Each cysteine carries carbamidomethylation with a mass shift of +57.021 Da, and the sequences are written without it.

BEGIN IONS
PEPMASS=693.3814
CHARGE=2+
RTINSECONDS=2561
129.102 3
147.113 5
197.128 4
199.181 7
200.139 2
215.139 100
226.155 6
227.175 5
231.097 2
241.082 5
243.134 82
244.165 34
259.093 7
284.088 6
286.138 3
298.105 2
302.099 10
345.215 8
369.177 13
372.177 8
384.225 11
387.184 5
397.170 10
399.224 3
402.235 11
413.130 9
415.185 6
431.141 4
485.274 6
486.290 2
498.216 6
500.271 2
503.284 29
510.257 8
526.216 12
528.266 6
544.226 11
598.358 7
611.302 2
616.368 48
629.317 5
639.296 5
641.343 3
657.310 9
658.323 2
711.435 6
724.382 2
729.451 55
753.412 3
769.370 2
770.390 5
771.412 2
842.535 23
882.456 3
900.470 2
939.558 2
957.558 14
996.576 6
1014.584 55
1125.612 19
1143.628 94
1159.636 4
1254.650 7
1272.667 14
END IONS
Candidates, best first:
- LEEGDIILTGTPK (0.99)
Formula: C61H104N14O22; Share of listed intensity explained: 89%; Source protein: Oxaloacetate tautomerase FAHD1, mitochondrial (FAHD1, Q6P587); Protein positions: 179-191; Protein's organism: Homo sapiens; Order not fixed by the main ion series: none
Fragment annotation: y1-H2O 129.102; y1 147.113; internal II-CO 199.181; a2 215.139; y2-H2O 226.155; internal II 227.175; internal EE-CO 231.097; internal EE-H2O 241.082; b2 243.134; y2 244.165; internal EE 259.093; internal EGD-H2O 284.088; internal GDI 286.138; internal EGD 302.099; y3 345.215; b3 372.177; y4-H2O 384.225; internal GDII 399.224; y4 402.235; internal EGDI 415.185; internal EEGD 431.141; y5-H2O 485.274; y5 503.284; b5-H2O 526.216; b5 544.226; y6-H2O 598.358; y6 616.368; a6 629.317; b6-H2O 639.296; b6 657.310; y7-H2O 711.435; y7 729.451; b7 770.390; y8 842.535; y9-H2O 939.558; y9 957.558; y10-H2O 996.576; y10 1014.584; y11-H2O 1125.612; y11 1143.628; y12-H2O 1254.650; y12 1272.667

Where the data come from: Biological source: Homo sapiens. Peptide fragmentation: HCD.